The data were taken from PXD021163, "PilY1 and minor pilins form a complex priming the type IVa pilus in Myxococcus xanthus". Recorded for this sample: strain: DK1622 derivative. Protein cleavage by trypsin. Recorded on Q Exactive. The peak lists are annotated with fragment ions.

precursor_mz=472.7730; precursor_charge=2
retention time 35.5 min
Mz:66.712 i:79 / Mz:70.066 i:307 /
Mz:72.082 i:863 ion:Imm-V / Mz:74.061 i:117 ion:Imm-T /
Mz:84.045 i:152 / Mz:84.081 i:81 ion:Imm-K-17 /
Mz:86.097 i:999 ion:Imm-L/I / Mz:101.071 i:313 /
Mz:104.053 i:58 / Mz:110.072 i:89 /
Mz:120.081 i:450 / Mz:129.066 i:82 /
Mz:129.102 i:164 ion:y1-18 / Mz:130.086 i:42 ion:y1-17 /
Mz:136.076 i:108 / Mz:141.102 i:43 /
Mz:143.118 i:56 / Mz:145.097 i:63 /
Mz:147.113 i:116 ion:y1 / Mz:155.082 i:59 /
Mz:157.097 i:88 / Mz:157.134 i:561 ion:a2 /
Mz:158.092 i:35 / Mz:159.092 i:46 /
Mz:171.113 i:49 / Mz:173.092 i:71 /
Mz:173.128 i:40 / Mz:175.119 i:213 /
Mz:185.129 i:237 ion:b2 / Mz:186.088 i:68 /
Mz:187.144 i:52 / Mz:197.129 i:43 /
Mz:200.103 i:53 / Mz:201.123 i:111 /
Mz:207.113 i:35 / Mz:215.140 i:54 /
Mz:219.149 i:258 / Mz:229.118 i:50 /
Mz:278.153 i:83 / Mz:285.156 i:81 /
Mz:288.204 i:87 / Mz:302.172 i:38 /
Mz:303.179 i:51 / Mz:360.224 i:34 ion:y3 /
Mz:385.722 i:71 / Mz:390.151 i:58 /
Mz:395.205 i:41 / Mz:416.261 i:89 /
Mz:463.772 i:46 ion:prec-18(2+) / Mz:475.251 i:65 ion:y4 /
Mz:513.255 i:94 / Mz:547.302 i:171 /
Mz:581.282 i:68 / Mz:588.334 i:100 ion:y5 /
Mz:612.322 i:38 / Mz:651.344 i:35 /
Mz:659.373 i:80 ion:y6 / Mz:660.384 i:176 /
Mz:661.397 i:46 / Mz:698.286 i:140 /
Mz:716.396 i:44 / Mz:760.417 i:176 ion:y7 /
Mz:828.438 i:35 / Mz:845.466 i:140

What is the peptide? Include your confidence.
ALTALDNVK [strong]
Another precursor seems to contribute: VGQLMLQR [z=2] - 157.097 is b2; 175.119 is y1; 285.156 is b3; 303.179 is y2; 416.261 is y3; 547.302 is y4; 660.384 is y5; 845.466 is y7